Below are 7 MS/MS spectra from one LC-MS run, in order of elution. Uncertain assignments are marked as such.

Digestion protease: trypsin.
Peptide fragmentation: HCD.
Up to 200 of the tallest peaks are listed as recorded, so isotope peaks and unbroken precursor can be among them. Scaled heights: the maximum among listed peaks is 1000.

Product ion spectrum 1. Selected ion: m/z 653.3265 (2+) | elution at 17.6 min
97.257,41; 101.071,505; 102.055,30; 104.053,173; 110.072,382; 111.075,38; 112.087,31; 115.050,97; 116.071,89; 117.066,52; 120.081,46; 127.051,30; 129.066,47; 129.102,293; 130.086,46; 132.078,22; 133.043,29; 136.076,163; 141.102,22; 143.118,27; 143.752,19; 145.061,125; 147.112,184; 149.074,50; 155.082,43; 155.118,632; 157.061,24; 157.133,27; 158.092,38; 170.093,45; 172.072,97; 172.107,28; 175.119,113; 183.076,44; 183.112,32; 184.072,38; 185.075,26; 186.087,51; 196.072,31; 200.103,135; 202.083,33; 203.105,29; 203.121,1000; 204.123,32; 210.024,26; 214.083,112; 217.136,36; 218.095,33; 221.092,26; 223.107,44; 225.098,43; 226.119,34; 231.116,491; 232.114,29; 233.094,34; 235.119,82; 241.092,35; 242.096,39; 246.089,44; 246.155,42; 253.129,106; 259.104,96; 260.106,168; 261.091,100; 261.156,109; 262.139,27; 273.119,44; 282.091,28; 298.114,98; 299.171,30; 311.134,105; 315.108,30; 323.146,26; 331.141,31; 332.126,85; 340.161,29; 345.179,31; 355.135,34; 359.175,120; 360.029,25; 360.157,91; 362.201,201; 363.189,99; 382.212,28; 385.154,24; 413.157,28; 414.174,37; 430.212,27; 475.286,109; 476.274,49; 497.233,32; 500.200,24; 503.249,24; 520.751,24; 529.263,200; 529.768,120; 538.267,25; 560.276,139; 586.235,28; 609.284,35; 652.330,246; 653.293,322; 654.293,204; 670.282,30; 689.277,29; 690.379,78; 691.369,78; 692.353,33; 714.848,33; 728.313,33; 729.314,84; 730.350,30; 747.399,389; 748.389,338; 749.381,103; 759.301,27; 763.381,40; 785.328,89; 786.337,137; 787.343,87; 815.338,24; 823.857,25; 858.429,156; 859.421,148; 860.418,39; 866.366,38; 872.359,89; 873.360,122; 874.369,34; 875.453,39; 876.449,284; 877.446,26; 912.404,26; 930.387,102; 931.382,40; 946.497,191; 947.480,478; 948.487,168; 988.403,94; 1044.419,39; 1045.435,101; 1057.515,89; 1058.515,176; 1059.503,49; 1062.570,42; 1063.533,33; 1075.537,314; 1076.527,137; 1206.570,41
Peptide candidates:
1. VMQAQ[Deamidated]GSQLTNK (0.85)
2. VMQAQGSQ[Deamidated]LTNK (0.10)
Modifications: deamidation on Q5 | Precursor mass error: -0.8 ppm
Fragment matches, assuming the first: a2 (203.121) | imm(Q) (101.071) | b2 (231.116) | y9 (947.480) | y7 (747.399) | y10 (1075.537) | y1-H2O (129.102) | y8 (876.449) | y3 (362.201) | y10-H2O(2+) (529.263) | y1 (147.112) | y10-NH3 (1058.515) | imm(M) (104.053) | y9 13C (948.487) | y8-H2O (858.429) | y8-NH3 (859.421) | b3 (359.175) | y10-H2O(2+) 13C (529.768) | y2 (261.156) | y4 (475.286) | y10-H2O (1057.515) | y6 (690.379) | y1-NH3 (130.086) | internal-GSQ (273.119) | y11 (1206.570) | y8-NH3 13C (860.418) | a2 13C (204.123) | internal-MQA (331.141) | y3-NH3 (345.179) | b4 (430.212) | y8 13C (877.446) | y10(2+) (538.267)

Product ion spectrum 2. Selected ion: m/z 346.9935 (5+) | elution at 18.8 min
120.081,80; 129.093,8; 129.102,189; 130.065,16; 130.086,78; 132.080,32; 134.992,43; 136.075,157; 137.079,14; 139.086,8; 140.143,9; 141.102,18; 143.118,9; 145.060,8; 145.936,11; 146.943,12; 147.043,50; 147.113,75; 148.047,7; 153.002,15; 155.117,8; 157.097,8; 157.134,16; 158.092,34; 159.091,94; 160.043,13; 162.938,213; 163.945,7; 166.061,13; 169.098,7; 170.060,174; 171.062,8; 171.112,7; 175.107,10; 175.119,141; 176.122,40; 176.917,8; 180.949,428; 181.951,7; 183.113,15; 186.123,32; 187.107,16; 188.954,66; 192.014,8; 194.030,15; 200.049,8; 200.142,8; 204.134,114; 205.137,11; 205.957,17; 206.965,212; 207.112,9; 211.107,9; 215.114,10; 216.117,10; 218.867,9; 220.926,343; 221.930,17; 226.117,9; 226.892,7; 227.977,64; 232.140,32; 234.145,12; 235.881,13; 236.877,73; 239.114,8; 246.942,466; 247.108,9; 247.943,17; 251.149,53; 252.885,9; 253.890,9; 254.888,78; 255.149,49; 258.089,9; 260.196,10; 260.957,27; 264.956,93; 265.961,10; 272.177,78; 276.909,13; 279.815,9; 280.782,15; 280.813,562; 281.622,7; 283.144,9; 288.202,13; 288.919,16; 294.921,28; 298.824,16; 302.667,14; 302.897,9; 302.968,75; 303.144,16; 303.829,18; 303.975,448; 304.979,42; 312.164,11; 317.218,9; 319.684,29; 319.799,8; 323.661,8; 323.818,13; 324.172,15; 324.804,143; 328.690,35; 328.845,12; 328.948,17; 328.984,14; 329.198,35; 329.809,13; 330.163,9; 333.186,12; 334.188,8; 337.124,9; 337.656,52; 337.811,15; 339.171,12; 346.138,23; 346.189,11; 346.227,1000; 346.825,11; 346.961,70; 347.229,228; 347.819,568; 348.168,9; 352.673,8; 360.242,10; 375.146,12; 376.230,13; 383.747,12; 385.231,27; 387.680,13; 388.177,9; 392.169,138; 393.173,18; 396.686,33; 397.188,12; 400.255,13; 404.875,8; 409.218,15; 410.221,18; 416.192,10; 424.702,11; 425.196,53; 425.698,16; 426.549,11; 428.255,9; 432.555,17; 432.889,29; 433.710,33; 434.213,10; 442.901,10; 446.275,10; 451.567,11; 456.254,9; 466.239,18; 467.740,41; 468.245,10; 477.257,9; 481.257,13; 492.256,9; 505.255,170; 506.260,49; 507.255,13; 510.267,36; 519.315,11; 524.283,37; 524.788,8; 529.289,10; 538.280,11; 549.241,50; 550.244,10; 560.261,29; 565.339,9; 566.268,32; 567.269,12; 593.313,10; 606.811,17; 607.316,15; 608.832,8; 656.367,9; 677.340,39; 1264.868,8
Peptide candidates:
1. YRNDKN[Deamidated]GIIHTTIGK (0.50)
2. YRNDKNGIIHTTIGK at M+1 (0.40)
Fragment matches, assuming the first: y1-H2O (129.102) | imm(Y) (136.075) | y2 (204.134) | y1-NH3 (130.086) | y1 (147.113) | b7(2+) (425.196) | b4 (549.241) | b5 (677.340) | y6(2+) (328.690) | b6(2+) (396.686) | y2-H2O (186.123) | y6-H2O(2+) (319.684) | y7(2+) (385.231) | b10(2+) (606.811) | y2-NH3 (187.107) | b2-NH3 (303.144) | b7(2+) 13C (425.698) | b10(2+) 13C (607.316) | imm(Y) 13C (137.079) | y7-H2O(2+) (376.230) | b6-H2O(2+) (387.680) | y4-H2O (400.255) | b5(2+) (339.171) | b6(2+) 13C (397.188) | y5 (519.315) | b9(2+) (538.280) | y2 13C (205.137) | b4 13C (550.244) | b7-H2O(2+) (416.192) | y6 (656.367) | y3 (317.218) | b5-H2O(2+) (330.163) | b10(3+) (404.875)

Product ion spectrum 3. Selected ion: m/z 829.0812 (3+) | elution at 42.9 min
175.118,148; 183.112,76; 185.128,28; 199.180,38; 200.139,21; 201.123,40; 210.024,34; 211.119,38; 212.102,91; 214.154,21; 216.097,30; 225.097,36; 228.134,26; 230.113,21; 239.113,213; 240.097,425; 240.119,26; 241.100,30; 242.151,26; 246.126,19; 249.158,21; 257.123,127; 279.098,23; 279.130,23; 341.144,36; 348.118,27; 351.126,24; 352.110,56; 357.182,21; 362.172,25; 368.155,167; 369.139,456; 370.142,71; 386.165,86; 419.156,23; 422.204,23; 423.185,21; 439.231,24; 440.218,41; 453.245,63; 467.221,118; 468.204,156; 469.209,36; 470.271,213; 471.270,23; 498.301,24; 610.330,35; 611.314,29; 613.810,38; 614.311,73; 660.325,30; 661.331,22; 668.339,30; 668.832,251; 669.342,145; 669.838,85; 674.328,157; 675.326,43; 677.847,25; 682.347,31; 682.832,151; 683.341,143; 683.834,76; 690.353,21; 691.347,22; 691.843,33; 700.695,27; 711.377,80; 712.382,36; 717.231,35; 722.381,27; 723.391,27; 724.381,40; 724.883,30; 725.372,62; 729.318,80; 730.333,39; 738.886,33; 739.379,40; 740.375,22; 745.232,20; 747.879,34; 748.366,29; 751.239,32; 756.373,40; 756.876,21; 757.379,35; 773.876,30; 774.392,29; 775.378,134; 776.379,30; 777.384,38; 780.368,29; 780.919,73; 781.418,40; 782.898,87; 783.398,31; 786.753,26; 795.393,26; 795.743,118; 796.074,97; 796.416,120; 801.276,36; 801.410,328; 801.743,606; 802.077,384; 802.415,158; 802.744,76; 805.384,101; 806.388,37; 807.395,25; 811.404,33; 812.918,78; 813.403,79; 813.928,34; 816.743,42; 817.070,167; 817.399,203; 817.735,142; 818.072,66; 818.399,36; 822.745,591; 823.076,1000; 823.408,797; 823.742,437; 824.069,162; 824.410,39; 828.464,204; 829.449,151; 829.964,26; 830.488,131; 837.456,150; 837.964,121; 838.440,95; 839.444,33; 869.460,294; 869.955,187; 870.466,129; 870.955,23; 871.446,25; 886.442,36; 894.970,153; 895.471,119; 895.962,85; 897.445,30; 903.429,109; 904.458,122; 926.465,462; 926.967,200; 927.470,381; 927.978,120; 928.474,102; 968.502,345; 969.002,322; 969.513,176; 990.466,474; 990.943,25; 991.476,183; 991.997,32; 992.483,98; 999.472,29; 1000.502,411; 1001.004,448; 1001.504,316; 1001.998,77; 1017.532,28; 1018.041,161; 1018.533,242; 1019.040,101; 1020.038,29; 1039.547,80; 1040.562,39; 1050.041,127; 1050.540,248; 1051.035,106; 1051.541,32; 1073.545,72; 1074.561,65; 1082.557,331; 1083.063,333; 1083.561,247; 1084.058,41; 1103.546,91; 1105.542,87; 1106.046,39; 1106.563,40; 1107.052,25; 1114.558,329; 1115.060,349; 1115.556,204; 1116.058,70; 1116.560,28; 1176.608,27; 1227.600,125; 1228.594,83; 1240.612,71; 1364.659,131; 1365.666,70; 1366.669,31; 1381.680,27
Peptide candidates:
1. QQEVFDLIRDHISQTGM[Oxidation]PPTR at M+1 (0.99)
Modifications: oxidation on M17
Fragment matches: precursor-NH3(3+) (823.076) | precursor-NH3(3+) 13C (823.408) | precursor-H2O(3+) (822.745) | y9 (990.466) | y9-CH4SO (926.465) | b3-NH3 (369.139) | y17(2+) 13C (1001.004) | precursor-NH3(3+) 13C2 (823.742) | b2-NH3 (240.097) | y17(2+) (1000.502) | y9-CH4SO 13C (927.470) | y19(2+) 13C (1115.060) | y17-CH4SO(2+) (968.502) | y19-CH4SO(2+) 13C (1083.063) | y19-CH4SO(2+) (1082.557) | y19(2+) (1114.558) | y17-CH4SO(2+) 13C (969.002) | y17(2+) 13C2 (1001.504) | y15(2+) (869.460) | y18(2+) 13C (1050.540) | y19-CH4SO(2+) 13C2 (1083.561) | b2-H2O (239.113) | y4 (470.271) | y19(2+) 13C2 (1115.556) | y15(2+) 13C (869.955) | y9 13C (991.476) | y17-CH4SO(2+) 13C2 (969.513) | b3-H2O (368.155) | y18-CH4SO(2+) (1018.041) | y6 (674.328) | b4-NH3 (468.204) | b11-NH3(2+) (682.832) | y15-CH4SO(2+) (837.456) | y1 (175.118) | y7 (775.378) | b11-NH3 (1364.659) | b2 (257.123) | y18(2+) (1050.041) | b10-NH3 (1227.600) | y15-CH4SO(2+) 13C (837.964) | b4-H2O (467.221) | y8 (903.429) | y18(2+) 13C2 (1051.035) | y9-CH4SO 13C2 (928.474) | y9 13C2 (992.483) | y10 (1103.546) | internal-QT-H2O (212.102) | b13-NH3(2+) (782.898) | y19-H2O(2+) (1105.542) | b3 (386.165) | b10-NH3 13C (1228.594) | y10-CH4SO (1039.547) | y7-CH4SO (711.377) | b6-H2O (729.318) | y14(2+) (812.918) | y17(2+) 13C3 (1001.998) | internal-IS-H2O (183.112) | b10-NH3(2+) (614.311) | y14-CH4SO(2+) (780.919) | y11 (1240.612) | b3-NH3 13C (370.142) | y19(2+) 13C3 (1116.058) | b11-NH3 13C (1365.666) | y4-NH3 (453.245) | y6 13C (675.326) | y19-CH4SO(2+) 13C3 (1084.058) | internal-IS (201.123) | b12-NH3(2+) (739.379) | y13(2+) (756.373) | y14-CH4SO(2+) 13C (781.418) | y19-H2O(2+) 13C (1106.046) | b10-H2O(2+) (613.810) | y7-CH4SO 13C (712.382) | b4-NH3 13C (469.209) | y13(2+) 13C2 (757.379) | y6-CH4SO (610.330) | b12(2+) (747.879) | b11(2+) 13C (691.843) | b12-H2O(2+) (738.886) | y18(2+) 13C3 (1051.541) | y17-NH3(2+) (991.997) | b11-H2O(2+) (682.347) | b11-NH3 13C2 (1366.669) | b13-NH3(2+) 13C (783.398) | y7 13C (776.379) | b2-NH3 13C (241.100) | b15-NH3(2+) (897.445) | internal-SQ (216.097) | b17-NH3(2+) (999.472) | y11-CH4SO (1176.608) | b11 (1381.680) | b2-H2O 13C (240.119) | internal-VFD (362.172) | internal-DLIR (498.301) | y4 13C (471.270) | b11(2+) (691.347) | y13(2+) 13C (756.876) | internal-QT (230.113)

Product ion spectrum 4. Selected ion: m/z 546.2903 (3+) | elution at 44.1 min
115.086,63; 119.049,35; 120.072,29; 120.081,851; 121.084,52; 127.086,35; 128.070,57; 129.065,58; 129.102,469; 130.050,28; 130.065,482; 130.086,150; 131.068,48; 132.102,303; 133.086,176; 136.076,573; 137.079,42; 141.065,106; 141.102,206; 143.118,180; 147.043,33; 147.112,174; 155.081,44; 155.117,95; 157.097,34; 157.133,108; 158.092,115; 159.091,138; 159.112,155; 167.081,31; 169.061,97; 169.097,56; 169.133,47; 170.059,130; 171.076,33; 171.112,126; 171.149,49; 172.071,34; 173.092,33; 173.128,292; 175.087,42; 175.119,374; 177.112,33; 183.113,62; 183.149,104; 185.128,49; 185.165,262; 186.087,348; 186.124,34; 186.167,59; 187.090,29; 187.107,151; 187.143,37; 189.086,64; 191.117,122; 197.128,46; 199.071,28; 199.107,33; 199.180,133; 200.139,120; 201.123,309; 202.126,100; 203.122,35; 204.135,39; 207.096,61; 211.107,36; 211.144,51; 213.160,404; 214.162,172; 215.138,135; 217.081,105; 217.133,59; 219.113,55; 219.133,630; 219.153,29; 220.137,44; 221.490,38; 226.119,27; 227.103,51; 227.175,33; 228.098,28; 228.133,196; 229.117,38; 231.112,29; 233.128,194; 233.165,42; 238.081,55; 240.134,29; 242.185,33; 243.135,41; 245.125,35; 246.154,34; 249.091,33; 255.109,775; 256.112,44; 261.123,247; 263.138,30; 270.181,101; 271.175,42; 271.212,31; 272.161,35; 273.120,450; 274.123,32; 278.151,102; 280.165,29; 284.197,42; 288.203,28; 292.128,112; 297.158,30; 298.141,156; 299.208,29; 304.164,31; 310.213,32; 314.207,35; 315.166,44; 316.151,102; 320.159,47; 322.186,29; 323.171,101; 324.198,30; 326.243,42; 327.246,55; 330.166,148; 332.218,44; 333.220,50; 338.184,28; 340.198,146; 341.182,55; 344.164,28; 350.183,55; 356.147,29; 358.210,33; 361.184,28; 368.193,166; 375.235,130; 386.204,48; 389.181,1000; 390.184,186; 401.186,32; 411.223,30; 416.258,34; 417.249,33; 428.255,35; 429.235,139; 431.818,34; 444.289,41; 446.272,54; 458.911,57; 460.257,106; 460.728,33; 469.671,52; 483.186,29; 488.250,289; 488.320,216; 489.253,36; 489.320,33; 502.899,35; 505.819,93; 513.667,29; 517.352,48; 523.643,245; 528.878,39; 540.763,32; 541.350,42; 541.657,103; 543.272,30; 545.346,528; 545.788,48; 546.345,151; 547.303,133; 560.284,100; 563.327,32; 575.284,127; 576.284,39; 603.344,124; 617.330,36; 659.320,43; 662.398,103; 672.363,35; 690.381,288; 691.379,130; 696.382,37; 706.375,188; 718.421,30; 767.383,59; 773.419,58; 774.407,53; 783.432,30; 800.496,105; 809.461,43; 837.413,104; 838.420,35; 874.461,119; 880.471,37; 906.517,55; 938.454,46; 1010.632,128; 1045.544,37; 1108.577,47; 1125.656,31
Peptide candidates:
1. VSELVGLTM[Oxidation]SDISLR at M+1 (0.90)
Modifications: oxidation on M9
Fragment matches: y1 (175.119) | y6 (690.381) | y4 (488.320) | b3-H2O (298.141) | a2 (159.112) | b2 (187.107) | b4 (429.235) | y6 13C (691.379) | y3 (375.235) | y5 (603.344) | y8-CH4SO (874.461) | y1-NH3 (158.092) | y7 (837.413) | b3 (316.151) | y7-CH4SO (773.419) | b2-H2O (169.097) | y10 (1108.577) | y8 (938.454) | y2-NH3 (271.175) | y6-H2O (672.363) | y7 13C (838.420) | y8-H2O(2+) (460.728) | y4 13C (489.320) | y3-NH3 (358.210) | b4-H2O (411.223) | y2 (288.203)

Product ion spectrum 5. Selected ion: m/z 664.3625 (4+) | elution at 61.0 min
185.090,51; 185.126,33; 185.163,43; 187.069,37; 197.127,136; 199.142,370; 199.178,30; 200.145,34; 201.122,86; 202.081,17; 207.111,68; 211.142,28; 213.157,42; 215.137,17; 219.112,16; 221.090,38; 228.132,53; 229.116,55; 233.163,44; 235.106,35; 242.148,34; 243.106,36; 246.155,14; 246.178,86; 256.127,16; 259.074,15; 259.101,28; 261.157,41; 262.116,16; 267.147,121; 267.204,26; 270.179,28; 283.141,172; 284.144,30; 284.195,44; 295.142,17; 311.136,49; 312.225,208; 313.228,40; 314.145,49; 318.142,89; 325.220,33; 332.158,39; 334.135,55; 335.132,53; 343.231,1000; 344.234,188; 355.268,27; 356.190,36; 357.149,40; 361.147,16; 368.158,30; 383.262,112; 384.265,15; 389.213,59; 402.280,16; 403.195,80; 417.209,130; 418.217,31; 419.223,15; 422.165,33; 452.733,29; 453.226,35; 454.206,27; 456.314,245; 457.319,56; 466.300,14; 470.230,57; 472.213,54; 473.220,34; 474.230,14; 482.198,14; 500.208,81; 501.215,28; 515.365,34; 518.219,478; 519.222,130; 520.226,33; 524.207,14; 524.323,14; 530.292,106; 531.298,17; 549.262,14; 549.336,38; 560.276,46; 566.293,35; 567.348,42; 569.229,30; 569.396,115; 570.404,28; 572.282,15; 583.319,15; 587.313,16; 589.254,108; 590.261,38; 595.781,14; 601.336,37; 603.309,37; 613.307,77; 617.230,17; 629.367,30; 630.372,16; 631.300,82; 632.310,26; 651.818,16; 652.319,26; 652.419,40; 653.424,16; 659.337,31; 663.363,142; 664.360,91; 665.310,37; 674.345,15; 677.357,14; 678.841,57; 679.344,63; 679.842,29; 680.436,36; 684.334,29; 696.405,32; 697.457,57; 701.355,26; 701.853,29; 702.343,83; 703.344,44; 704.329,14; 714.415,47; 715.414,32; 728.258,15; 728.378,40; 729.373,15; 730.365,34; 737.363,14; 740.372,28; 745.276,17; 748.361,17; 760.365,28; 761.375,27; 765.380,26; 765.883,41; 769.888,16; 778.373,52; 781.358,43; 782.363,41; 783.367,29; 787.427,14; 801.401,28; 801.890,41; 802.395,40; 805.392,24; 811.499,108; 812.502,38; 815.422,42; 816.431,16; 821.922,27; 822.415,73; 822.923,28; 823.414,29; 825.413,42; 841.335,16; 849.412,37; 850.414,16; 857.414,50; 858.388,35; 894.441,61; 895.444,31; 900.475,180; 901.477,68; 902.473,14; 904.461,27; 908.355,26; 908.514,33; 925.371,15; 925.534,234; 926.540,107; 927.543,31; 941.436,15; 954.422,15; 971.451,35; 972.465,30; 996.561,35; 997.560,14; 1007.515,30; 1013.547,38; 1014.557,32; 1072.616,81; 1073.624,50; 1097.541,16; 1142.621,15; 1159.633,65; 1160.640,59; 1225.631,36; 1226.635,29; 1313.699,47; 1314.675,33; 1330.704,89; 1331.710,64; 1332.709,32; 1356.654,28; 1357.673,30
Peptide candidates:
1. VVIAPSFADIFYGNSFNNQLLPVK at M+1 (0.90)
Modifications: none
Fragment matches: y3 (343.231) | internal-PSFAD (518.219) | b2 (199.142) | y4 (456.314) | y8 (925.534) | b3 (312.225) | y3 13C (344.234) | b9 (900.475) | internal-FY-CO (283.141) | internal-PV (197.127) | internal-PSFAD 13C (519.222) | y5 (569.396) | b4 (383.262) | y7 (811.499) | y8 13C (926.540) | y12 (1330.704) | internal-DI-CO (201.122) | y2 (246.178) | internal-PSFADI (631.300) | y9 (1072.616) | internal-APSF (403.195) | internal-SF-CO (207.111) | b9 13C (901.477) | y10 (1159.633) | y12 13C (1331.710) | y10 13C (1160.640) | y6 (697.457) | internal-NNQL (470.230) | y4 13C (457.319) | internal-DI (229.116) | internal-FAD (334.135) | internal-YGN (335.132) | internal-PS (185.090) | y9 13C (1073.624) | internal-FY (311.136) | internal-PSF-H2O (314.145) | b7 (714.415) | y12-NH3 (1313.699) | internal-IF-CO (233.163) | internal-VIA (284.195) | internal-VI-CO (185.163) | internal-VI (213.157) | b6 (567.348) | internal-IF (261.157) | internal-NNQ (357.149) | b3 13C (313.228) | internal-PSF (332.158) | y7 13C (812.502) | internal-YG (221.090) | b10 (1013.547) | b6-H2O (549.336) | internal-AD (187.069) | internal-NQ (243.106) | internal-NQL (356.190) | y6-NH3 (680.436) | internal-SF (235.106) | internal-QL (242.148) | b2 13C (200.145) | y3-H2O (325.220) | internal-PSFAD 13C2 (520.226) | internal-IA (185.126) | internal-YGNS (422.165) | y8-NH3 (908.514) | y12 13C2 (1332.709) | b10 13C (1014.557) | b7-H2O (696.405) | b7 13C (715.414) | y8 13C2 (927.543) | internal-FYG (368.158) | internal-FY-CO 13C (284.144) | y5 13C (570.404) | internal-LP (211.142) | internal-GNS (259.101) | a4 (355.268) | internal-NS (202.081) | internal-FA (219.112) | internal-FN (262.116) | internal-APS (256.127) | b4 13C (384.265) | b11-H2O (1142.621) | internal-FYGN (482.198) | b9 13C2 (902.473)

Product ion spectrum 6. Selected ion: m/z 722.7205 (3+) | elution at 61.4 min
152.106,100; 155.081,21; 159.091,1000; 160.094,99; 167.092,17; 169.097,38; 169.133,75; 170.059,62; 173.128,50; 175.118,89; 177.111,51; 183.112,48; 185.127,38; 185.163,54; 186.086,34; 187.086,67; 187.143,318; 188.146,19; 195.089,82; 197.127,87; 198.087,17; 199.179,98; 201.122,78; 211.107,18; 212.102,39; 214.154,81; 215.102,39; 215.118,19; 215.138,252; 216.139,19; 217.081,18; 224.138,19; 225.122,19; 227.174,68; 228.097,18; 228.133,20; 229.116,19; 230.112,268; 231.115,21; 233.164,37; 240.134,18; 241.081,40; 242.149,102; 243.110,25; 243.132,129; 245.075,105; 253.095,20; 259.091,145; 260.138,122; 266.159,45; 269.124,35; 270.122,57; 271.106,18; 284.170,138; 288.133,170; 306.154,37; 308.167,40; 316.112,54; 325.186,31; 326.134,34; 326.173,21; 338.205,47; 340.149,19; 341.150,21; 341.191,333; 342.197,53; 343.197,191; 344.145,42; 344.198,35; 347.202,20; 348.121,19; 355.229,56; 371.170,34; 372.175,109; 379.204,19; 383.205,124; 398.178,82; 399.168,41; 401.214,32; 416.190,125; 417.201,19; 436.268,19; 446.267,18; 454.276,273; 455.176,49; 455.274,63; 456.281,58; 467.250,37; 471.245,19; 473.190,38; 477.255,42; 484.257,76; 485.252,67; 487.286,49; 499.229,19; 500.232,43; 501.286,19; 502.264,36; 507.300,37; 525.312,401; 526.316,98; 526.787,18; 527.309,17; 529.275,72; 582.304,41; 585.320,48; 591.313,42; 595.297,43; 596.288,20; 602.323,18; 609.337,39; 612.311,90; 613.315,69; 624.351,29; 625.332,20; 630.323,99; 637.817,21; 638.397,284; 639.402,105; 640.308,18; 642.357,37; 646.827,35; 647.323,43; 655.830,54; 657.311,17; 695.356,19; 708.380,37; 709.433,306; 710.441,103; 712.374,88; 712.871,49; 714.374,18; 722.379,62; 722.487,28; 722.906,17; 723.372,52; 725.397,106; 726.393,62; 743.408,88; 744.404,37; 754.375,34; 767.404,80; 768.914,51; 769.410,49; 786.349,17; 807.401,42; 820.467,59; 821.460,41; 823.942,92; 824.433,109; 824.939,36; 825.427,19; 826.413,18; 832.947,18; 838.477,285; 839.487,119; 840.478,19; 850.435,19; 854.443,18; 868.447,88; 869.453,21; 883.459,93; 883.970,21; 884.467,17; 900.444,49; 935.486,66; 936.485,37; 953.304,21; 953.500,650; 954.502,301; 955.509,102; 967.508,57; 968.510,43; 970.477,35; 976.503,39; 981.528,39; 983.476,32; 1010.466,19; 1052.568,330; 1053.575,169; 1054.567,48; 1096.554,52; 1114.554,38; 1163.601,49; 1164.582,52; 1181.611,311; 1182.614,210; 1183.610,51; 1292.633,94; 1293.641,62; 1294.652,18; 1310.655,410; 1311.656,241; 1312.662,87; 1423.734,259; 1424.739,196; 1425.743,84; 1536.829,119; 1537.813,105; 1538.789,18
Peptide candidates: unassigned

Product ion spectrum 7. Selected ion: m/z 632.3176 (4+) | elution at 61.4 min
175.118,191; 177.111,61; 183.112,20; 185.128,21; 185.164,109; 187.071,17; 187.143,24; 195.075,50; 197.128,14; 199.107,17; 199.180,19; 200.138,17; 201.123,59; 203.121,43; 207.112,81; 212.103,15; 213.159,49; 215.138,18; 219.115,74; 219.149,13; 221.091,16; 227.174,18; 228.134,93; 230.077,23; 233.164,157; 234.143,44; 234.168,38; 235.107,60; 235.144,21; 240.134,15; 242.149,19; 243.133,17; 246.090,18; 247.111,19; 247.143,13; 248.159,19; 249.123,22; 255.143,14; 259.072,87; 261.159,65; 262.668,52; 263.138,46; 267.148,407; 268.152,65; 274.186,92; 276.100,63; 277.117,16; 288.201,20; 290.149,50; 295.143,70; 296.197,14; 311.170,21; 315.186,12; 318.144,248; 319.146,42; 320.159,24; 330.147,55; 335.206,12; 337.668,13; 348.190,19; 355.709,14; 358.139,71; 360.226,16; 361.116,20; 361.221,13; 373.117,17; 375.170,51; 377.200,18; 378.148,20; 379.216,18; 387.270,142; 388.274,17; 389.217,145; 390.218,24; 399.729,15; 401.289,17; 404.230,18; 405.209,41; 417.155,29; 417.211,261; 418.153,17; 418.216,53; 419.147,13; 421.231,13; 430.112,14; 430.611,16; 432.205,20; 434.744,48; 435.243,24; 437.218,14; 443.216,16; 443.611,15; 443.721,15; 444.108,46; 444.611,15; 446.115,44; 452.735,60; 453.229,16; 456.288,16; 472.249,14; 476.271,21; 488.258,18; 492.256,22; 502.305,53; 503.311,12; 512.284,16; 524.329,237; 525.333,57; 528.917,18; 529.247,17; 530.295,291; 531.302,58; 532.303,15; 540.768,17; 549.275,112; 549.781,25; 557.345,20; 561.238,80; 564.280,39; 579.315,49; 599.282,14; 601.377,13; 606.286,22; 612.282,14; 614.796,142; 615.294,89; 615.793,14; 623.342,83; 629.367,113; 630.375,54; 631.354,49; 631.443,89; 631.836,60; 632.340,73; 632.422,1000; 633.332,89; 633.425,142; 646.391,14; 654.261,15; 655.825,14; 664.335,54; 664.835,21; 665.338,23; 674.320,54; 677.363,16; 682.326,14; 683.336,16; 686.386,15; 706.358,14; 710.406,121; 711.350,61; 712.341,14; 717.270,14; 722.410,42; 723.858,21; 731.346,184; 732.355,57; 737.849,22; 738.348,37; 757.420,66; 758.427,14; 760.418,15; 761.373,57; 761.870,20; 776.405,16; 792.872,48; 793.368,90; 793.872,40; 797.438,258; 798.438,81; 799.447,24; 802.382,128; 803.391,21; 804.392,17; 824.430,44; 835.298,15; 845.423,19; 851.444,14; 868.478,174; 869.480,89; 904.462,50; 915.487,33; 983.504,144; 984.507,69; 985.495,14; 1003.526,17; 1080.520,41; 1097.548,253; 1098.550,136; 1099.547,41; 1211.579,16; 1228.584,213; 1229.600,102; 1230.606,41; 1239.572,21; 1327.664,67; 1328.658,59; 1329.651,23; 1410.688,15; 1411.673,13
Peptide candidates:
1. FFPGYVLVQM[Oxidation]VMNDASWHLVR at M+1 (0.98)
Modifications: oxidation on M10
Fragment matches: a2 (267.148) | internal-PGYVL (530.295) | internal-PGYV (417.211) | y6 (797.438) | y9 (1097.548) | internal-PGY (318.144) | y4 (524.329) | y10 (1228.584) | y1 (175.118) | y7 (868.478) | y8 (983.504) | y3 (387.270) | y10(2+) (614.796) | y9 13C (1098.550) | y5 (710.406) | internal-PGYVLV (629.367) | y9(2+) (549.275) | internal-VL-CO (185.164) | internal-VQ (228.134) | y2 (274.186) | y13-NH3(2+) (793.368) | y10(2+) 13C (615.294) | y7 13C (869.480) | y6 13C (798.438) | internal-M[Oxidation]V-CO (219.115) | b2 (295.143) | y8 13C (984.507) | y11 (1327.664) | a2 13C (268.152) | internal-QM[Oxidation] (276.100) | b6 (711.350) | y11 13C (1328.658) | internal-PGYVL 13C (531.302) | y4 13C (525.333) | internal-PGYVLV 13C (630.375) | y11(2+) (664.335) | internal-PGYV 13C (418.216) | y4(2+) (262.668) | internal-VQM[Oxidation] (375.170) | internal-VL (213.159) | y7(2+) (434.744) | y13-H2O(2+) (792.872) | internal-YV (263.138) | b7 (824.430) | internal-PGY 13C (319.146) | y9 13C2 (1099.547) | y9-NH3 (1080.520) | y13-NH3(2+) 13C (793.872) | y12(2+) 13C (738.348) | y9(2+) 13C (549.781) | y7(2+) 13C (435.243) | internal-GYV (320.159) | y6 13C2 (799.447) | y11(2+) 13C2 (665.338) | internal-ND (230.077) | y11 13C2 (1329.651) | y10-NH3(2+) (606.286) | y8(2+) (492.256) | y12(2+) (737.849) | y11(2+) 13C (664.835) | internal-YV-CO (235.144) | internal-M[Oxidation]VM (378.148) | internal-MND (361.116) | internal-M[Oxidation]V (247.111) | internal-MN (246.090) | y9-NH3(2+) (540.768) | internal-VQ-CO (200.138) | y3 13C (388.274) | internal-DA (187.071) | internal-GY (221.091) | internal-PGYVL 13C2 (532.303) | b12-H2O (1410.688) | y10(2+) 13C2 (615.793) | b5 (612.282) | y5(2+) (355.709) | y11-NH3(2+) (655.825) | y7-NH3 (851.444) | b12-NH3 (1411.673)